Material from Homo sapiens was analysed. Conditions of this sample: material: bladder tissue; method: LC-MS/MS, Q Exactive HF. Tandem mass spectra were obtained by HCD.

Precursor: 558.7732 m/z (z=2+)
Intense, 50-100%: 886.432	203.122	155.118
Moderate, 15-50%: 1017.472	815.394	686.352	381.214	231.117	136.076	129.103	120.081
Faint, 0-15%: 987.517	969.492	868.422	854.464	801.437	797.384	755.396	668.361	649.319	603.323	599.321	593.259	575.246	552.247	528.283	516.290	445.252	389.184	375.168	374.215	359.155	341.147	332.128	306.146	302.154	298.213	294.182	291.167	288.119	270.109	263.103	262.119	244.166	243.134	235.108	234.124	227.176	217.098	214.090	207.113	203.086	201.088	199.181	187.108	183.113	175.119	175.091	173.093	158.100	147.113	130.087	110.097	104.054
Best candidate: VMAESAFSFK - firm
Chemical formula: C51H77N11O15S
Calculated mass: 1115.5321 Da
Mass error: -0.3 ppm
Bonds covered: 9 of 9
Source protein: COP9 signalosome complex subunit 8 (COPS8, Q99627)
Location: 5-14
Taxon: Homo sapiens
Order not shown by the fragments: none
Annotated peaks:
m/z 104.054: imm(M)
m/z 120.081: imm(F)
m/z 129.103: y1-H2O
m/z 130.087: y1-NH3
m/z 147.113: y1
m/z 173.093: internal AE-CO
m/z 175.091: internal MA-CO
m/z 201.088: internal AE
m/z 203.086: internal MA
m/z 203.122: a2
m/z 207.113: internal FS-CO
m/z 217.098: internal FS-H2O
m/z 231.117: b2
m/z 235.108: internal FS
m/z 270.109: internal AES-H2O
m/z 288.119: internal AES
m/z 294.182: y2
m/z 302.154: b3
m/z 306.146: internal SAF
m/z 332.128: internal MAE
m/z 359.155: internal AESA
m/z 381.214: y3
m/z 528.283: y4
m/z 599.321: y5
m/z 686.352: y6
m/z 797.384: y7-H2O
m/z 815.394: y7
m/z 868.422: y8-H2O
m/z 886.432: y8
m/z 1017.472: y9
Further peaks fit a co-eluting peptide: FDVSSTSVFK/2 at m/z 558.78, with b2 263.103, y6 668.361, y7 755.396, y8 854.464, y9 969.492